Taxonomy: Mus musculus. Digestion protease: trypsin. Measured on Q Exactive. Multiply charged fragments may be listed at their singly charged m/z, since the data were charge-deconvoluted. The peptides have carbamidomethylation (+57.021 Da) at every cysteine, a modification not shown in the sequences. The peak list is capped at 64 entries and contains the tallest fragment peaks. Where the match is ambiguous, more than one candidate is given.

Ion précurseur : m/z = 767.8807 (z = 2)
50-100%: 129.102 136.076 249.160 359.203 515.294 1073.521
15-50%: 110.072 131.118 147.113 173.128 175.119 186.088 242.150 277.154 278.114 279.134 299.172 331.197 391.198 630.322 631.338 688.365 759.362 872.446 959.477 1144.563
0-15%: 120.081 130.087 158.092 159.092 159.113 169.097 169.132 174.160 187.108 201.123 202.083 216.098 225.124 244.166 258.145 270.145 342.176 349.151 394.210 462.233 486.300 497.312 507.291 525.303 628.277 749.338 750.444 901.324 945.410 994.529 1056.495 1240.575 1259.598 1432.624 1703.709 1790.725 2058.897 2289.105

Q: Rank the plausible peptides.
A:
* IYNANSLEDGVPSR [99%]

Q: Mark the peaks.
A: 175.119 (y1); 359.203 (y3); 515.294 (y5); 630.322 (y6); 759.362 (y7); 872.446 (y8); 959.477 (y9); 1073.521 (y10); 1144.563 (y11); 277.154 (b2); 391.198 (b3); 462.233 (b4); 158.092 (y1-17); 342.176 (y3-17); 1056.495 (y10-17); 249.160 (a2); 173.128 (SL-28 internal); 186.088 (NA internal); 201.123 (SL internal); 202.083 (NS internal); 278.114 (YN internal); 349.151 (YNA internal); 136.076 (Y immonium)

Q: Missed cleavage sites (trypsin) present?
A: The peptide contains none.

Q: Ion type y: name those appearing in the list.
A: y1, y3, y5, y6, y7, y8, y9, y10 and y11.

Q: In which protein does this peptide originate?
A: Immunoglobulin kappa chain variable 12-38 (Igkv12-38, A0A0G2JEI7), residues 68 to 81.